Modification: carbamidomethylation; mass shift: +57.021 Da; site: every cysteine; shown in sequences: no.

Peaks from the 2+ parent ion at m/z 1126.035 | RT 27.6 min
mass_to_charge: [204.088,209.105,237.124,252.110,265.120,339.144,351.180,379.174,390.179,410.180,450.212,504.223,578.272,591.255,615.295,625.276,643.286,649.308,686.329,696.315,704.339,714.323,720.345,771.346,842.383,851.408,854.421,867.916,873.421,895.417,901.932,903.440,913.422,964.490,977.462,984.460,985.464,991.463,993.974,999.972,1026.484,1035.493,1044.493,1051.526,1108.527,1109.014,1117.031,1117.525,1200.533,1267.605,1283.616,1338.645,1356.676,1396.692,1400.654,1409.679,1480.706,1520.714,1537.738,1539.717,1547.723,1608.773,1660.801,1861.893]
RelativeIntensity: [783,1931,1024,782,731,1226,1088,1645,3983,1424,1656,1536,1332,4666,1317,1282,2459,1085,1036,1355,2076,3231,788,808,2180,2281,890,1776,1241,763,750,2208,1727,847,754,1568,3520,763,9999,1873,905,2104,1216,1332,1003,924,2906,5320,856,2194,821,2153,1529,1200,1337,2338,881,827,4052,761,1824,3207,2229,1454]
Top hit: YTPSGHAGAAASESLFISNHAY (prob. 0.99)
Chemical formula: C100H143N27O33 | Calculated mass: 2250.0342 Da | Explained intensity: 85% | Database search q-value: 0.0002 | Protein match: Fructose-bisphosphate aldolase (ALDOA, A0A3Q2L254) | Taxon: Equus caballus | Observed mass: 2250.055 Da
Fragment matches: internal-HA 209.105, a2 237.124, internal-NH 252.110, b2 265.120, internal-SNH 339.144, internal-PSGH 379.174, y3 390.179, internal-SNHA 410.180, internal-PSGHA 450.212, y4 504.223, y5 591.255, a6 615.295, b6-18 625.276, b6 643.286, y6-18 686.329, b7-18 696.315, y6 704.339, b7 714.323, b8 771.346, b9 842.383, y7 851.408, y17^2 873.421, b10-18 895.417, y18^2 901.932, b10 913.422, y8 964.490, b11 984.460, y20-17^2 985.464, b20-17^2 991.463, y20^2 993.974, b20^2 999.972, b21-18^2 1026.484, b21^2 1035.493, y21^2 1044.493, y9 1051.526, precursor-18^2 1117.031, precursor-17^2 1117.525, b13 1200.533, y11 1267.605, y12 1338.645, b15 1400.654, y13 1409.679, y14 1480.706, y15-17 1520.714, y15 1537.738, b16 1547.723, y16 1608.773, b17 1660.801, b19 1861.893

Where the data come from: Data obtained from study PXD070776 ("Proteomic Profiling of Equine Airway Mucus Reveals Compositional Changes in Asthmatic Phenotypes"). This one is from Equus caballus. Recorded for this sample: material: airway mucus from bronchoalveolar lavage fluid; extract: Alcian Blue precipitated mucus pellet, FASP tryptic digest. The protein sample was treated with trypsin for digestion. Fragment spectra were generated by HCD and measured on Q Exactive HF.